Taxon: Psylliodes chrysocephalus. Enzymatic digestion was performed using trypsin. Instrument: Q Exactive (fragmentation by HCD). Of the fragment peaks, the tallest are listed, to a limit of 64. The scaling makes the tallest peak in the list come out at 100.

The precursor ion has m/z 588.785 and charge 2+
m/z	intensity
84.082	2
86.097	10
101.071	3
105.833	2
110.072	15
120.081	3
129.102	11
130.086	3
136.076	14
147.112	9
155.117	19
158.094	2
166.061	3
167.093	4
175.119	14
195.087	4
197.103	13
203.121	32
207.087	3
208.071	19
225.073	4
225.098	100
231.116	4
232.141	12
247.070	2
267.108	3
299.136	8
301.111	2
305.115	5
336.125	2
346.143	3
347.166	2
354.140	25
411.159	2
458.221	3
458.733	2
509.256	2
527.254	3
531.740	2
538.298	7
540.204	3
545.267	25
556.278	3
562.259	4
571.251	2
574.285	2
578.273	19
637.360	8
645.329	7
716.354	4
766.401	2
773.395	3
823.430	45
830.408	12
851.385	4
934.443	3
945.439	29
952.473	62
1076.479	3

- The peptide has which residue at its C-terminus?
  R, that is, arginine.

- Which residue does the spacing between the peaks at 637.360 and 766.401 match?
  Taking the difference yields 129.041, in agreement with glutamate (E), residue mass 129.043.

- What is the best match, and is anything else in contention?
  SHEGEVSYIR
Assignment confidence: 0.99

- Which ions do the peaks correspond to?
  175.119 = y1, 538.298 = y4, 637.360 = y5, 766.401 = y6, 823.430 = y7, 952.473 = y8, 545.267 = y9^2+, 225.098 = b2, 354.140 = b3, 411.159 = b4, 540.204 = b5, 158.094 = y1-NH3, 207.087 = b2-H2O, 197.103 = a2, 267.108 = internal-HE, 86.097 = immonium L/I, 110.072 = immonium H, 136.076 = immonium Y

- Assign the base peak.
  m/z 225.098 is identified as b2, representing the first 2 residues (SH), charge 1+.

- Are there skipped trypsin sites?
  The peptide contains none.